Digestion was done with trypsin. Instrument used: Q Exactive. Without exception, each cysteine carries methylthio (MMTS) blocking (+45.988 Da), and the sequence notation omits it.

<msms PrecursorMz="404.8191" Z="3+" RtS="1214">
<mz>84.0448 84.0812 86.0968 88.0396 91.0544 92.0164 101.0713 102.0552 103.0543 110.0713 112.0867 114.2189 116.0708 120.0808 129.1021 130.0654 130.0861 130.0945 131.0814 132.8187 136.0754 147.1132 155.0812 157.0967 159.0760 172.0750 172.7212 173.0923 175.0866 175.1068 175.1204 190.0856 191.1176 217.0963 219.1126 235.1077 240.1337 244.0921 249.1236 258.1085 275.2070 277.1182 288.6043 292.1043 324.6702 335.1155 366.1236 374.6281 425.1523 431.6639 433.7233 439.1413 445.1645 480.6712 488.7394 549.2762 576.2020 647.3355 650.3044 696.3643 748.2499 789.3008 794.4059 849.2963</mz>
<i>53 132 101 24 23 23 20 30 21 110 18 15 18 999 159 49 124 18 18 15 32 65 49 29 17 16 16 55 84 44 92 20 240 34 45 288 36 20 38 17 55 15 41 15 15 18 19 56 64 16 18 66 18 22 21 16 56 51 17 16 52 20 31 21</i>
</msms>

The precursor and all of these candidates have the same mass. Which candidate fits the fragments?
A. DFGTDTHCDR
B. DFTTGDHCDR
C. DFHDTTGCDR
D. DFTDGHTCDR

The answer is B, DFTTGDHCDR. Totals of matched b and y ions: 4 for A, 8 for B, 2 for C and 4 for D.

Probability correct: 0.99
Peaks accounted for:
mz,ion
175.12,y1
439.14,y3
576.20,y4
288.60,y4^2
748.25,y6
374.63,y6^2
849.30,y7
425.15,y7^2
88.04,a1
235.11,a2
131.08,TG-CO internal
159.08,TG internal
249.12,FT internal
110.07,Imm-H
112.09,Imm-R-NH3
120.08,Imm-F